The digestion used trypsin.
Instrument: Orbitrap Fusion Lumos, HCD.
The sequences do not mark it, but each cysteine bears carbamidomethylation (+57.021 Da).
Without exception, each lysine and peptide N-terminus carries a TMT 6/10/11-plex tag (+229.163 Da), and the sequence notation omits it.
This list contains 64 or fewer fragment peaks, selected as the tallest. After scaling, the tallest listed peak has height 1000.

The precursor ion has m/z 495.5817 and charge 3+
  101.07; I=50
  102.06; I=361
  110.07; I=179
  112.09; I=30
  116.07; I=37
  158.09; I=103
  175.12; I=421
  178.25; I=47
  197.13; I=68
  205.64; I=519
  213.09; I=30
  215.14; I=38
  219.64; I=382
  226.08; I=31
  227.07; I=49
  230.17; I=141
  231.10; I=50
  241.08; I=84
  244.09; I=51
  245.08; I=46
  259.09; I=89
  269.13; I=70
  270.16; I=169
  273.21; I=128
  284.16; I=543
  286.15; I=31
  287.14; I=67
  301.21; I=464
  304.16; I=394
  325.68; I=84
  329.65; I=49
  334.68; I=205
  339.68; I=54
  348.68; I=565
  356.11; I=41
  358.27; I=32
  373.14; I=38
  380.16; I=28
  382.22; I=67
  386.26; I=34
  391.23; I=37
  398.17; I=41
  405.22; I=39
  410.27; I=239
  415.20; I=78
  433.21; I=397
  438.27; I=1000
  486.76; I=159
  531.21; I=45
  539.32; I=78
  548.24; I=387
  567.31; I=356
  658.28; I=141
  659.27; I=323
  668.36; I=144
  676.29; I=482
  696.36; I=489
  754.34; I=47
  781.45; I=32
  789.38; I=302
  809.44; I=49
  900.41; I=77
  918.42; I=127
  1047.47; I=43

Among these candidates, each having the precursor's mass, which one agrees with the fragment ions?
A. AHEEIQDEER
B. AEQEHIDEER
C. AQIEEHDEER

A - AHEEIQDEER.

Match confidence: very high
Peak identities: 438.27: b2, 348.68: b4^2, 284.16: b3^2, 696.36: b4, 676.29: y5, 301.21: b1, 175.12: y1, 433.21: y3, 304.16: y2, 548.24: y4, 219.64: b2^2, 102.06: imm(E), 567.31: b3, 659.27: y5-NH3, 789.38: y6, 410.27: a2, 110.07: imm(H), 668.36: a4, 658.28: y5-H2O, 230.17: cleaved tag, 273.21: a1, 918.42: y7, 158.09: y1-NH3, 259.09: internal EE, 241.08: internal EE-H2O, 415.20: y3-H2O, 539.32: a3, 900.41: y7-H2O, 287.14: y2-NH3, 339.68: b4-H2O^2, 244.09: internal QD, 101.07: imm(Q), 231.10: internal EE-CO, 809.44: b5, 329.65: y5-H2O^2, 227.07: internal DE-H2O, 245.08: internal DE, 531.21: y4-NH3, 1047.47: y8, 405.22: b5^2, 373.14: internal QDE, 781.45: a5, 286.15: y2-H2O, 112.09: imm(R-NH3)